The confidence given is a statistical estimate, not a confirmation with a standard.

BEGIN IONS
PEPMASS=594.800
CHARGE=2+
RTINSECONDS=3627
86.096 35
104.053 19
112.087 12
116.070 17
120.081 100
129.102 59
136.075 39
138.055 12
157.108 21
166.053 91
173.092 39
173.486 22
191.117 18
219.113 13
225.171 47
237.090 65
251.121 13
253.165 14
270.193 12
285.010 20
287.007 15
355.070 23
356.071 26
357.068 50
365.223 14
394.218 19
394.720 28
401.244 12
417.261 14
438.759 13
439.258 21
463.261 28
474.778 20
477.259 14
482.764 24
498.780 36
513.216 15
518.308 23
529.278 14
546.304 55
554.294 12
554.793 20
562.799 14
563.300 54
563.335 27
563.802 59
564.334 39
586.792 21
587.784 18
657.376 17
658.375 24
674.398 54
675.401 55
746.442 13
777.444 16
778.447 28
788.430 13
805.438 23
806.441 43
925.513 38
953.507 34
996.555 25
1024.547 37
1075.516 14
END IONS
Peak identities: imm. F (120.081), y1 (166.053), y2 (237.090), b4 (546.304), b5 (674.398), y2-CH4SO (173.092), imm. L/I (86.096), b6 (805.438), a4 (518.308), imm. M (104.053), b6-H2O 2+ (394.218), b5-NH3 (657.376), a6 (777.444), precursor-CH4SO 2+ (562.799), b3 (417.261), b2-NH3 (253.165), b4-NH3 (529.278), b2 (270.193), imm. R-NH3 (112.087)
Candidate: RIFEKMFAM(ox) [99%]
PTMs: oxidation on M9
Monoisotopic mass: 1187.5831 Da
Intensity explained: 35%
Backbone bonds with an ion: 7 of 8
Taxon: Homo sapiens
Order not fixed by the main ion series: R1-I2

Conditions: In terms of species, the sample is from Homo sapiens. Recorded for this sample: run type: fraction series; strain: SK-N-MC expressing HLA-A*02:01; material: cells; health: Ewing sarcoma; treatment: interferon gamma; dose: 100 IU/mL; time: 24 h; extract: HLA class I peptides (bb7.2 immunoprecipitation); fraction: 8. No protease step here; the peptides were measured undigested. Instrument = Orbitrap Fusion; fragmentation = HCD.